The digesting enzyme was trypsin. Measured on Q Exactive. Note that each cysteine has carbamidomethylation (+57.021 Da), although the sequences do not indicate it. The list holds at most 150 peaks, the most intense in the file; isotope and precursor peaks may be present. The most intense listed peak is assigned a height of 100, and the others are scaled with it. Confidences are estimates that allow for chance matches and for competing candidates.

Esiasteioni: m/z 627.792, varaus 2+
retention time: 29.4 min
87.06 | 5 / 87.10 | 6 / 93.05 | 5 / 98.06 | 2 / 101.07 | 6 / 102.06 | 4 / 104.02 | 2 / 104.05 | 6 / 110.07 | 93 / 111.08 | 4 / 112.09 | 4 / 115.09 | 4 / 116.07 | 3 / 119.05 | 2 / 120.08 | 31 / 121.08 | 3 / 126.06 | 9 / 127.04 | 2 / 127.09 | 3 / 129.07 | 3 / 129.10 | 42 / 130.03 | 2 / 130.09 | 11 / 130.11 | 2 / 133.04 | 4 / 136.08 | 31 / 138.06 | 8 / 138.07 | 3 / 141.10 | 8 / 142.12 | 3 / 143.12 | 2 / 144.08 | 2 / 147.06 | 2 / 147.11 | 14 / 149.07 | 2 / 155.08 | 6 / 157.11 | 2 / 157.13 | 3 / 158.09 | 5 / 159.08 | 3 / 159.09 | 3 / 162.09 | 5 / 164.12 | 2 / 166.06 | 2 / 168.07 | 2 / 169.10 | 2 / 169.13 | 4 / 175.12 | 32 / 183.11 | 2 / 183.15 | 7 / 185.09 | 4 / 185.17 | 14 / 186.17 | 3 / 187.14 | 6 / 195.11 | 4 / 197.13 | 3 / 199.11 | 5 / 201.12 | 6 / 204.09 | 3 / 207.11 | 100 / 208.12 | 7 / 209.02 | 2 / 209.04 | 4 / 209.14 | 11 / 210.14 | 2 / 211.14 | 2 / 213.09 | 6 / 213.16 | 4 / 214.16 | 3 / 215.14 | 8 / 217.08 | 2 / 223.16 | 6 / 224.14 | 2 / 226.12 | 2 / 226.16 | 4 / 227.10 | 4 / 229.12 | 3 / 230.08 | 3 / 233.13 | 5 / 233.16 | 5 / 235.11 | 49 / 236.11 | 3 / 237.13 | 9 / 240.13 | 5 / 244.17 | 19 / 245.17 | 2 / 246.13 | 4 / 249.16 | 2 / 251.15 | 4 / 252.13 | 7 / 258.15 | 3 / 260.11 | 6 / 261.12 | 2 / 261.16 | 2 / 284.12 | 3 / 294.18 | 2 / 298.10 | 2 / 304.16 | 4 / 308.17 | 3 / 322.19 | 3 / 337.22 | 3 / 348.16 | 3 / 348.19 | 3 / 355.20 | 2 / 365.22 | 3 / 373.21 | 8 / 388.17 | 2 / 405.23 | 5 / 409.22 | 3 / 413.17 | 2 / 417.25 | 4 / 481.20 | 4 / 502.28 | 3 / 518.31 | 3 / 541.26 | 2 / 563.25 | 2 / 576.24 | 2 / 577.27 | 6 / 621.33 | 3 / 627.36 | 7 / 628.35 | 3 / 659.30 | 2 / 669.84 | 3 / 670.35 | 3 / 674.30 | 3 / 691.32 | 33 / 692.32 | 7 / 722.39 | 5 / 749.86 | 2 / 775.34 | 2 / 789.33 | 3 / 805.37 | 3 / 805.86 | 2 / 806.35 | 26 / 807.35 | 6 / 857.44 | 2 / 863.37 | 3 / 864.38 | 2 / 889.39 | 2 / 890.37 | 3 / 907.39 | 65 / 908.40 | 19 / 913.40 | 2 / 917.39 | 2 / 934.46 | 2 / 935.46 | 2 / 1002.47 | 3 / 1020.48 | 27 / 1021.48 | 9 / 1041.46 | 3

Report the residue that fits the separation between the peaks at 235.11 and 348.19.
Gap: 113.08 | Match: leucine or isoleucine (L/I) | Residue mass: 113.08

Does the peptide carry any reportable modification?
The answer is no.

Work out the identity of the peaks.
a2 = 207.11, y7 = 907.39, b2 = 235.11, y5 = 691.32, y1 = 175.12, imm(F) = 120.08, y8 = 1020.48, y6 = 806.35, y7 isotope = 908.40, y8 isotope = 1021.48, IT internal = 215.14, y5 isotope = 692.32, a2 isotope = 208.12, y4 = 577.27, y6 isotope = 807.35, IT-CO internal = 187.14, imm(N) = 87.06, FI-CO internal = 233.16, y1-NH3 = 158.09, y2 = 304.16, imm(R-NH3) = 112.09, imm(C(cam)) = 133.04, imm(E) = 102.06, y3 = 417.25, DN internal = 230.08, y5-NH3 = 674.30, IT-H2O internal = 197.13, b3 = 348.19, b2 isotope = 236.11, y7-NH3 = 890.37, y8-H2O = 1002.47, imm(F) isotope = 121.08, y7-H2O = 889.39, FI internal = 261.16, NCL internal = 388.17, TD internal = 217.08, y1-H2O = 157.11

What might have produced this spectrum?
#1 SFITDNCLER	99%

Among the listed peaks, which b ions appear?
b2 and b3.